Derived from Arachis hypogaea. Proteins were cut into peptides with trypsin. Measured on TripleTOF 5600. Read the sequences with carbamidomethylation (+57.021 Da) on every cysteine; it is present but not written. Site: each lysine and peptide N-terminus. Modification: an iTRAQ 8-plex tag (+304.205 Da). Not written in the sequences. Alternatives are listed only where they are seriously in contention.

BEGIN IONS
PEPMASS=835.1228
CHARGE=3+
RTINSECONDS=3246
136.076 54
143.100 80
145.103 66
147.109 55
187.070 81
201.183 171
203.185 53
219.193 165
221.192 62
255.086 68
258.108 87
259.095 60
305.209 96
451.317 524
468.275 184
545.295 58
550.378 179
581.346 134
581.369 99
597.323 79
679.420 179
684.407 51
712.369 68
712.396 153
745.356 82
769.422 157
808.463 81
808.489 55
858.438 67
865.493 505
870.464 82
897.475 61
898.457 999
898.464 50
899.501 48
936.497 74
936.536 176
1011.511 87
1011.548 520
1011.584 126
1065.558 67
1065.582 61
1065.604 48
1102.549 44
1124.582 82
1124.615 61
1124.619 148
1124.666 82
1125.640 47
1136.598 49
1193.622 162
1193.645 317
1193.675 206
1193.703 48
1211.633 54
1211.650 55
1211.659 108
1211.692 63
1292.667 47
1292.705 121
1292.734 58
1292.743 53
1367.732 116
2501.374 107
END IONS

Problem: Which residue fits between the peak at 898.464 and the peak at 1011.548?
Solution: The spacing of 113.084 matches leucine or isoleucine (L/I), whose residue mass is 113.084.

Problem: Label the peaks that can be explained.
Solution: y1 (451.317), y2 (550.378), y3 (679.420), y4 (808.463), y5 (865.493), y6 (936.536), y7 (1065.582), y8 (1136.598), y9 (1193.622), y9 2+ (597.323), y10 (1292.705), b1 (468.275), b2 (581.369), b3 (712.396), b4 (769.422), b5 (898.464), b6 (1011.548), b7 (1124.619), b8 (1211.659), b10 (1367.732), b8-H2O (1193.645), b9-H2O (1292.734), a3 (684.407), a5 (870.464), int. GE (187.070), int. GAE (258.108), imm(Y) (136.076), tag ion (305.209)

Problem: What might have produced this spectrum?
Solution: YLMGEILSVGAEAGEEVK
ID confidence: 0.99

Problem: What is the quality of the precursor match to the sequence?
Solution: Theoretical m/z = 835.1240, thus error = -1.4 ppm.

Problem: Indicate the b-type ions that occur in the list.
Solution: b1, b2, b3, b4, b5, b6, b7, b8 and b10.

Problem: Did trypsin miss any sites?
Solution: None.

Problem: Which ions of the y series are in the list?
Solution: y1, y2, y3, y4, y5, y6, y7, y8, y9 and y10.